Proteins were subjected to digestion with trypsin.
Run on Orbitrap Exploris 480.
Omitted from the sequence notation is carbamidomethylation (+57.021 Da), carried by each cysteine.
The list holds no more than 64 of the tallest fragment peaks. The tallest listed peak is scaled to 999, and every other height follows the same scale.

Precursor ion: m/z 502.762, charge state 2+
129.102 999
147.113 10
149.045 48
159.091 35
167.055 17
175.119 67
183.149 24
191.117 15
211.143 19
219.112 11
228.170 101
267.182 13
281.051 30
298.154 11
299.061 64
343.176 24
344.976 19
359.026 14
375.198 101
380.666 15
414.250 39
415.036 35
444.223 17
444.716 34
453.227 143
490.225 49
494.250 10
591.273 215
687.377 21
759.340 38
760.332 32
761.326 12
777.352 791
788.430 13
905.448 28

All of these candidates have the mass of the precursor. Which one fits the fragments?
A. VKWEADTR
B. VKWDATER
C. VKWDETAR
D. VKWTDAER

VKWTDAER, candidate D. Match counts for b and y ions: 7 for A, 7 for B, 7 for C and 9 for D.

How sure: very high
Ions assigned: imm(W) (159.091) | y1 (175.119) | b2-NH3 (211.143) | b2 (228.170) | y3 (375.198) | y6-NH3(2+) (380.666) | b3 (414.250) | y7-H2O(2+) (444.223) | y7-NH3(2+) (444.716) | y7(2+) (453.227) | y4 (490.225) | precursor-NH3(2+) (494.250) | y5 (591.273) | y6-H2O (759.340) | y6-NH3 (760.332) | y6 (777.352) | y7 (905.448)